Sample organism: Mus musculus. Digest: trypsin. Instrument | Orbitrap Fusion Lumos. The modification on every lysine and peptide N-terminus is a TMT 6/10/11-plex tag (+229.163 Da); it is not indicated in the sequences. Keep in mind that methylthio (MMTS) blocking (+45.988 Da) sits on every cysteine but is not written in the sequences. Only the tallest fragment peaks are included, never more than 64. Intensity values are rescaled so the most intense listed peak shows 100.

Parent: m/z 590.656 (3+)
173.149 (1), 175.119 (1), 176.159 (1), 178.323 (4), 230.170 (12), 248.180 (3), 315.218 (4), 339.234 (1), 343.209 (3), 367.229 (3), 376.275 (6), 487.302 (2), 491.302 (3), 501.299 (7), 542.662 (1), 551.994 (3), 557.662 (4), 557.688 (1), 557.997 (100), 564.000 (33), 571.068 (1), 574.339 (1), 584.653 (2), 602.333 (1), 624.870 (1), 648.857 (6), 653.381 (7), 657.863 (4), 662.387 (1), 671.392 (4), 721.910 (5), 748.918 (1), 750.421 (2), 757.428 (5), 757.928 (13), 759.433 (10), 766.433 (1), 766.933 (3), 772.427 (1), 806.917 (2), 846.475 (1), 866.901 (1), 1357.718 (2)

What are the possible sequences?
HGGYKPT[+79.9663]DK 99%

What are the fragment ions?
230.170 is cleaved tag; 339.234 is a1+; 367.229 is b1+; 376.275 is y1+; 491.302 is y2+; 501.299 is b5++; 557.997 is prec-H3PO4+++; 574.339 is y3-H3PO4+; 584.653 is prec-H2O+++; 624.870 is y7-H3PO4++; 648.857 is b8-H3PO4++; 653.381 is y8-H3PO4++; 671.392 is y4-H3PO4+

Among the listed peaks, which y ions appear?
y1 and y2.

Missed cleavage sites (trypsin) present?
The peptide contains none.